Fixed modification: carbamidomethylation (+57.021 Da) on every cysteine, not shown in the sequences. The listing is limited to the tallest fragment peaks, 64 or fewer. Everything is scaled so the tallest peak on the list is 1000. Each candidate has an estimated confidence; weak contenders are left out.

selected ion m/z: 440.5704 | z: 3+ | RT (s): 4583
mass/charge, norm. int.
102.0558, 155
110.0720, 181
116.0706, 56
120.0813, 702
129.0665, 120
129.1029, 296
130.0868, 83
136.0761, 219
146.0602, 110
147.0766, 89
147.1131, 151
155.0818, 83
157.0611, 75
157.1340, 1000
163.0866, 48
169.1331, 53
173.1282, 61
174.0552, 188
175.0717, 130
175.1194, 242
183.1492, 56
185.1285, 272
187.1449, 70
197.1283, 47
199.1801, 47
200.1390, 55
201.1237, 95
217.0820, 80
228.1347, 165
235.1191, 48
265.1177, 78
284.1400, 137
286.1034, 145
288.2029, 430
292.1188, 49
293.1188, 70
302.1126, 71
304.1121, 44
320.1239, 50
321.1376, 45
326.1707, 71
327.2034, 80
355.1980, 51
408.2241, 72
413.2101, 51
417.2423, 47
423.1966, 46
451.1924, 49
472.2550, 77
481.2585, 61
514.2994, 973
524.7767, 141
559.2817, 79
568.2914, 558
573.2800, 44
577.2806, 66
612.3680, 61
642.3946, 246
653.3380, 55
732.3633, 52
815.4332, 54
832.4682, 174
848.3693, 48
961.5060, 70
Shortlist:
  ALSSEW[Trp->Kynurenin]KPEIR (0.90)
Formula: C58H94N16O19; Theoretical neutral mass: 1318.6881 Da; Precursor error: +0.9 ppm; Matched intensity: 59%; Organism: Homo sapiens; Measured neutral mass: 1318.689 Da
Peak identities:
- 175.1194: y1
- 288.2029: y2
- 417.2423: y3
- 514.2994: y4
- 642.3946: y5
- 832.4682: y6
- 961.5060: y7
- 481.2585: y7++
- 524.7767: y8++
- 568.2914: y9++
- 185.1285: b2
- 408.2241: y6-NH3++
- 472.2550: y7-H2O++
- 559.2817: y9-H2O++
- 157.1340: a2
- 147.0766: int. SS-CO
- 157.0611: int. SS-H2O
- 173.1282: int. LS-CO
- 175.0717: int. SS
- 201.1237: int. LS
- 217.0820: int. SE
- 286.1034: int. SSE-H2O
- 302.1126: int. EW[Trp->Kynurenin]-H2O
- 304.1121: int. SSE
- 320.1239: int. EW[Trp->Kynurenin]
- 355.1980: int. KPE
- 102.0558: E immonium

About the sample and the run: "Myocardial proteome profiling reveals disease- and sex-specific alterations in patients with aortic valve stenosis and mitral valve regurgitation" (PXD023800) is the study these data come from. Sample organism: Homo sapiens. Sample details: run type: pooled QC; method: Q Exactive HF-X, label-free data-dependent acquisition, unfractionated. Protein digestion was performed with trypsin. Fragmentation was done with HCD.